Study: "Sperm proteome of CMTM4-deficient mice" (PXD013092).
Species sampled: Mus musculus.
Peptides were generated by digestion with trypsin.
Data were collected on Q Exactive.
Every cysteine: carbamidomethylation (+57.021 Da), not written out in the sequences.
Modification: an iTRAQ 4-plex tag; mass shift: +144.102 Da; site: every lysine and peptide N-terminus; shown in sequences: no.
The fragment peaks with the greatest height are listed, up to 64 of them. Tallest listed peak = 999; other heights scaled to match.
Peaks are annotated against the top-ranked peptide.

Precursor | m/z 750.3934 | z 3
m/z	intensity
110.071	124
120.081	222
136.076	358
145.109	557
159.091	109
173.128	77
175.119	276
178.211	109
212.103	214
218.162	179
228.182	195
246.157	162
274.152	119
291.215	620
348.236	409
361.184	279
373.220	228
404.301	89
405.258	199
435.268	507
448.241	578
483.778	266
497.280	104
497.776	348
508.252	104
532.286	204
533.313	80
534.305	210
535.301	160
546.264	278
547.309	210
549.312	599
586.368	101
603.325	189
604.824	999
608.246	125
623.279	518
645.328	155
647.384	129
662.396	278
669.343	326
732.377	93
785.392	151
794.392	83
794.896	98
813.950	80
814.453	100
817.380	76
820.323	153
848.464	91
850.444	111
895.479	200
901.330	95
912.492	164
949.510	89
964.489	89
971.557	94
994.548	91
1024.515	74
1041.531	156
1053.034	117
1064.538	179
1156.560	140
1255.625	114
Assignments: 291.215 is y1 +K, 348.236 is y2 +G, 435.268 is y3 +S, 549.312 is y4 +N, 662.396 is y5 +L, 912.492 is y7 +YS, 1041.531 is y8 +E, 1156.560 is y9 +D, 1255.625 is y10 +V, 813.950 is y12^2 +KV, 246.157 is b1 +T, 361.184 is b2 +D, 508.252 is b3 +F, 623.279 is b4 +D, 895.479 is b5 +K, 448.241 is b5^2, 994.548 is b6 +V, 497.776 is b6^2, 547.309 is b7^2 +V, 604.824 is b8^2 +D, 669.343 is b9^2 +E, 794.392 is b11^2 +YS, 532.286 is y4-NH3, 1024.515 is y8-NH3, 785.392 is b11-H2O^2, 218.162 is a1, 535.301 is int FDK, 586.368 is int DKVV, 120.081 is immonium F, 136.076 is immonium Y, 145.109 is intact tag, 794.896 is b11^2 isotope, 814.453 is y12^2 isotope
Ranking:
- TDFDKVVDEYSLNSGK [99%]
Chemical formula: C91[13C]9H157N22[15N]3O33; Monoisotopic mass: 2248.1589 Da; Mass error: -0.2 ppm; Share of listed intensity explained: 67%; Bonds covered: 14 of 15; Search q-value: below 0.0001; From protein: Hexokinase-1 (Hk1, P17710); Location: 779-794; Observed mass: 2248.158 Da; Stretches of unproven order: Y10-S11